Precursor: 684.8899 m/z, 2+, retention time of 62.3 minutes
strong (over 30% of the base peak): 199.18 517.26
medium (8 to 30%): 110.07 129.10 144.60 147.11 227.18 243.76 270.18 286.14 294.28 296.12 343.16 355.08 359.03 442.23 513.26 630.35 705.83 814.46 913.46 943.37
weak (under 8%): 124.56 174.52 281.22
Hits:
1) LIGDGVAIIPSEGK [highly likely]
Mods: none
Precursor error: -0.6 ppm
Intensity explained: 62%
Cleavages seen: 5 of 13
Source protein: PTS system sucrose-specific EIIBCA component (SP_0577, A0A0H2UP00)
Location: 489-502
Measured neutral mass: 1367.765 Da
Order not fixed by the main ion series: G3-V6, A7-I8, P10-G13
Peak annotations: 129.10 = y1-H2O | 147.11 = y1 | 199.18 = a2 | 227.18 = b2 | 286.14 = internal IGD | 343.16 = internal IGDG | 517.26 = y5 | 630.35 = y6 | 814.46 = y8

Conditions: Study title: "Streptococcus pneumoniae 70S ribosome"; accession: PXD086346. Species of origin: Streptococcus pneumoniae TIGR4. Sample conditions: strain: TIGR4; material: purified 70S ribosome; genotype: wild type; extract: in-gel trypsin digest, three gel slices. Proteins were proteolysed with trypsin. Instrument | Q Exactive HF.